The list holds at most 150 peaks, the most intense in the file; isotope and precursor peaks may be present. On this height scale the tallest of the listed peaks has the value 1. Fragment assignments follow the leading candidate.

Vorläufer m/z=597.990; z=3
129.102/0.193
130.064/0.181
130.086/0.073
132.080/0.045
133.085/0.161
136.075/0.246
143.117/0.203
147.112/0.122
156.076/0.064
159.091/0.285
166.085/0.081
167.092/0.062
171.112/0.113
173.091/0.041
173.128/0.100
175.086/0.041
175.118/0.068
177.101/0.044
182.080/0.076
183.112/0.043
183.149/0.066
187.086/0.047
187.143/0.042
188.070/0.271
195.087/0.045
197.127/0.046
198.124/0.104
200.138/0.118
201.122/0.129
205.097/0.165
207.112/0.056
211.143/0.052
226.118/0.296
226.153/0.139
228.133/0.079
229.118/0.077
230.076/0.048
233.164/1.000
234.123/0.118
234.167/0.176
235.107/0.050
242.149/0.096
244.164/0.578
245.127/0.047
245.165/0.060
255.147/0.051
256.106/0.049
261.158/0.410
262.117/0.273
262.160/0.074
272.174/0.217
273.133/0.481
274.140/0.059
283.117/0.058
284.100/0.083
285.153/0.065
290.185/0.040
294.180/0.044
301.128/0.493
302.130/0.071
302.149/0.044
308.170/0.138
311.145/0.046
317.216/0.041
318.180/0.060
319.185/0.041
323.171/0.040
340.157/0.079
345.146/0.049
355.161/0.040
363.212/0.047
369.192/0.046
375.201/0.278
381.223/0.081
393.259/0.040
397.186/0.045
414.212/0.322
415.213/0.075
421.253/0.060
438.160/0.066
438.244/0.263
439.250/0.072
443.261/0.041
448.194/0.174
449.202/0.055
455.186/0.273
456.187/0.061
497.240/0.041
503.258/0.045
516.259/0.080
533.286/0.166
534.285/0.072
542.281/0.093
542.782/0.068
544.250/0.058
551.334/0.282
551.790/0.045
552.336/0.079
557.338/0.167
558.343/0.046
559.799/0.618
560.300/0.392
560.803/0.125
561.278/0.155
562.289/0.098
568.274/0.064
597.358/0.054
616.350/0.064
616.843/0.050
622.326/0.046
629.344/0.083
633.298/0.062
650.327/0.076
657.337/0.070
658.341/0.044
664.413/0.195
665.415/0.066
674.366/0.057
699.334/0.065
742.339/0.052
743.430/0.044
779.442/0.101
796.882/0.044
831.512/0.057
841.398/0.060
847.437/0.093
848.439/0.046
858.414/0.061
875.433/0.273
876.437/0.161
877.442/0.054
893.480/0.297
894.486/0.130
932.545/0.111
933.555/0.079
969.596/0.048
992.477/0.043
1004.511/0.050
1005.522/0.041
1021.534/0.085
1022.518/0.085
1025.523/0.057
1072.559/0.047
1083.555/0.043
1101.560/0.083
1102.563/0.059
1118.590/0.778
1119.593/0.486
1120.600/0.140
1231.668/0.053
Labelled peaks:
m/z 147.11: y1+ +K
m/z 244.16: y2+ +P
m/z 381.22: y3+ +H
m/z 438.24: y4+ +G
m/z 664.41: y6+ +LL
m/z 779.44: y7+ +D
m/z 893.48: y8+ +N
m/z 1021.53: y9+ +Q
m/z 1118.59: y10+ +P
m/z 559.80: y10++
m/z 1231.67: y11+ +I
m/z 261.16: b2+ +LF
m/z 375.20: b3+ +N
m/z 561.28: b4+ +W
m/z 674.37: b5+ +I
m/z 129.10: y1-H2O+
m/z 130.09: y1-NH3+
m/z 226.15: y2-H2O+
m/z 363.21: y3-H2O+
m/z 1004.51: y9-NH3+
m/z 1101.56: y10-NH3+
m/z 544.25: b4-NH3+
m/z 657.34: b5-NH3+
m/z 233.16: a2+
m/z 533.29: a4+
m/z 143.12: internal LG-CO
m/z 167.09: internal GH-CO
m/z 171.11: internal LG
m/z 183.15: internal IP-CO
m/z 195.09: internal GH
m/z 198.12: internal PQ-CO
m/z 201.12: internal DL-CO
m/z 211.14: internal IP
m/z 226.12: internal PQ
m/z 229.12: internal DL
m/z 230.08: internal ND
m/z 234.12: internal FN-CO
m/z 262.12: internal FN
m/z 273.13: internal NW-CO
m/z 301.13: internal NW
m/z 308.17: internal LGH
m/z 414.21: internal NWI
m/z 421.25: internal LLGH
m/z 448.19: internal FNW
m/z 455.19: internal PQND
m/z 568.27: internal PQNDL
m/z 159.09: imm(W)
m/z 234.17: a2+ 13C
m/z 245.17: y2+ 13C
m/z 262.16: b2+ 13C
m/z 302.13: internal NW 13C
m/z 415.21: internal NWI 13C
m/z 439.25: y4+ 13C
m/z 456.19: internal PQND 13C
m/z 534.29: a4+ 13C
m/z 560.30: y10++ 13C
m/z 560.80: y10++ 13C2
m/z 658.34: b5-NH3+ 13C
m/z 665.42: y6+ 13C
m/z 894.49: y8+ 13C
m/z 1005.52: y9-NH3+ 13C
m/z 1102.56: y10-NH3+ 13C
m/z 1119.59: y10+ 13C
m/z 1120.60: y10+ 13C2
Proposed sequence: LFNWIPQNDLLGHPK (99%)
Formula: C85H126N22O21; Monoisotopic mass: 1790.9468 Da; Explained intensity: 64%; Order not shown by the fragments: L1-F2

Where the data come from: Recorded for this sample: material: liver. The protease used was trypsin. Fragmentation = HCD.